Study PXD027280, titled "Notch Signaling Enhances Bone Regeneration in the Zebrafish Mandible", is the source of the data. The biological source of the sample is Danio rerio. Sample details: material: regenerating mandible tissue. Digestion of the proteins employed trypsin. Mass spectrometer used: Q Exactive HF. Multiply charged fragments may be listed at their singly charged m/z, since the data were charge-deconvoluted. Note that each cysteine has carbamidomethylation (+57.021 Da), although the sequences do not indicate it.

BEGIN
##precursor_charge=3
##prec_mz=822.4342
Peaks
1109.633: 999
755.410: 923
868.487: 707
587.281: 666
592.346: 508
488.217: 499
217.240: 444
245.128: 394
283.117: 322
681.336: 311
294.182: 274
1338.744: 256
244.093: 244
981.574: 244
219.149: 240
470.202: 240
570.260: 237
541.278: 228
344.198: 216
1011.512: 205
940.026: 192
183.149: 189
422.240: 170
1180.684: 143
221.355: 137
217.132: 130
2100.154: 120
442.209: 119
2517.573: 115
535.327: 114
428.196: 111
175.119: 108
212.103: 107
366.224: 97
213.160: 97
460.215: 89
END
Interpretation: ENPFVPIGCLGTAGALIYGLGAFK - 0.99
PTMs: only the fixed ones
Matched intensity: 73%
Species: Danio rerio
Stretches of unproven order: E1-N2, P3-F4, P6-L10, G11-T12, G14-A15, G21-A22, F23-K24
Peaks accounted for:
212.103 → NP internal
244.093 → b(2)
245.128 → PF internal
294.182 → y(2)
344.198 → PFV internal
422.240 → y(4)
428.196 → PIGC internal
470.202 → b(4)-H2O
488.217 → b(4)
535.327 → y(5)
541.278 → PIGCL internal
570.260 → b(5)-NH3
587.281 → b(5)
592.346 → y(6)
755.410 → y(7)
868.487 → y(8)
940.026 → y(19)++
981.574 → y(9)
1109.633 → y(11)
1180.684 → y(12)
1338.744 → y(14)